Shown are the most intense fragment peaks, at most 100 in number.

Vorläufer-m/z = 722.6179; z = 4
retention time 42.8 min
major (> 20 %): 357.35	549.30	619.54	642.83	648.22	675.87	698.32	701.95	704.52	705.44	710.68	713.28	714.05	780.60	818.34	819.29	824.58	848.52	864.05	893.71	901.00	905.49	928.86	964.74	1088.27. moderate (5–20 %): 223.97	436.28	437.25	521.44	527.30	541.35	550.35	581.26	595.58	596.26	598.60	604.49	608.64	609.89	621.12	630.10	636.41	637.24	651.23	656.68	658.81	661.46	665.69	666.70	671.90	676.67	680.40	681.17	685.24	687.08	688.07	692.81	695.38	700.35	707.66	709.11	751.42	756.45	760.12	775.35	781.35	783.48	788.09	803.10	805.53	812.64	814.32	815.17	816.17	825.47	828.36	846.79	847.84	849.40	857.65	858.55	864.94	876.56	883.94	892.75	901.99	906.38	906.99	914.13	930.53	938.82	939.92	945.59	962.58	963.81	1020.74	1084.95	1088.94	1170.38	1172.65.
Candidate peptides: {"VAQHLGLELAAHEEREFEDGEHKSR": "almost certain"}
PTMs: none
Monoisotopic mass: 2886.4009 Da
Precursor mass error: +14.4 ppm
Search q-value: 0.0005
Precursor neutral mass: 2886.442 Da
Residues whose order the peaks leave open: V1-Q3, G6-L7, L9-H12, E14-E18, G20-E21, H22-S24
Peak labels:
ion	m/z
y6++	357.35
b4	436.28
y4	527.30
b5	549.30
b5 M+1	550.35
b12++	621.12
b13++	685.24
y6-H2O or y11++	695.38
y6	713.28
y12++	760.12
y20+++	780.60
y21+++	818.34
y13++	824.58
y7	828.36
b8	848.52
b8 M+1	849.40
y22+++	864.05
b16++ or y14++	892.75
b24+++	905.49
y17++	1020.74
y18++	1084.95
b19++	1088.27
y20++	1170.38

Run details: Experimental condition: organism: Azotobacter chroococcum; strain: NCIMB 8003; material: cells. The protease used was trypsin. These are CID spectra acquired on Orbitrap Fusion. MS2 resolution: low (0.5 m/z tolerance).